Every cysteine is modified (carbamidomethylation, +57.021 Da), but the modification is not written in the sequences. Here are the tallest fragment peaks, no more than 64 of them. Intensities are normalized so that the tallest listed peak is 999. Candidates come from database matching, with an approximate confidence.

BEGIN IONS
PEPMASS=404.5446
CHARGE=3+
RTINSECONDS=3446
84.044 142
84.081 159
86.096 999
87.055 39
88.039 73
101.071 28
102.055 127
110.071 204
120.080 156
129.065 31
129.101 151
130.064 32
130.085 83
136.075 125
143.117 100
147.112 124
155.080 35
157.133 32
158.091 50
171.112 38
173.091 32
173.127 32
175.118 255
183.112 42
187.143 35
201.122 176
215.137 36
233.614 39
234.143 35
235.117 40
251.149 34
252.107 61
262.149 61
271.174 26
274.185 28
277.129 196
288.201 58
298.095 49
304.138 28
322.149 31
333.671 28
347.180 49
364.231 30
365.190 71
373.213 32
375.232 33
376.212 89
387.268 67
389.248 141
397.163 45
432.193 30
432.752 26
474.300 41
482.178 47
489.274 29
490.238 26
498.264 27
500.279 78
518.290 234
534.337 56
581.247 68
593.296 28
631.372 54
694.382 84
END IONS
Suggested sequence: SPHCVLETLR [low] / SPHCVLETIR [low]
Peak annotations, taking the likeliest candidate:
immonium L/I: 86.096
y1: 175.118
y4: 518.290
immonium H: 110.071
immonium E-H2O: 84.044
y3: 389.248
immonium E: 102.055
y4-H2O: 500.279
b5: 581.247
y2: 288.201
y5: 631.372
y1-NH3: 158.091
internal HC: 298.095
b4: 482.178
internal HCV: 397.163
internal PH: 235.117
internal TL: 215.137
internal TL-CO: 187.143
b3: 322.149
b3-H2O: 304.138
y2-NH3: 271.174

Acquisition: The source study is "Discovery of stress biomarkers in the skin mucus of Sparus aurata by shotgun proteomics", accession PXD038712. Sample species: Sparus aurata. The sample: material: skin mucus; treatment: hypoxia. Digestion enzyme: trypsin. Measurements were performed with Q Exactive as the instrument.